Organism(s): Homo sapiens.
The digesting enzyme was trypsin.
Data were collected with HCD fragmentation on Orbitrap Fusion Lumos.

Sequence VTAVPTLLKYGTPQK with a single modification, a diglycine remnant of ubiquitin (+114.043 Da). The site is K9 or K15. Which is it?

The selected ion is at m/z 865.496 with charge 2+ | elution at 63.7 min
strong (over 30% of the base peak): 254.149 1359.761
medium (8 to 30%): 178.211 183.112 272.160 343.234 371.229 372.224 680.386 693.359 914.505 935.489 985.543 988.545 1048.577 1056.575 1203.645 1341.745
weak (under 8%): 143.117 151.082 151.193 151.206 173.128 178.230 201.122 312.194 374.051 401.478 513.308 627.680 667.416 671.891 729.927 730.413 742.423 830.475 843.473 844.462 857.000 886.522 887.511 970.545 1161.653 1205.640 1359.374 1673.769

The site is K9: VTAVPTLLK(+114.04)YGTPQK. ion(s): y3 at 372.224 and y6 at 693.359 | fits: K9 | does not fit: K15.

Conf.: near certain
Matched peaks:
1359.761	y11
254.149	b3-H2O
680.386	y11++
272.160	b3
343.234	a4
372.224	y3
693.359	y6
183.112	b2-H2O
935.489	y7
371.229	b4
1048.577	y8
1341.745	b12-NH3
201.122	b2
1161.653	y9
173.128	a2
312.194	internal PTL
667.416	internal PTLLK(+114.04)
729.927	y12++
830.475	internal PTLLK(+114.04)Y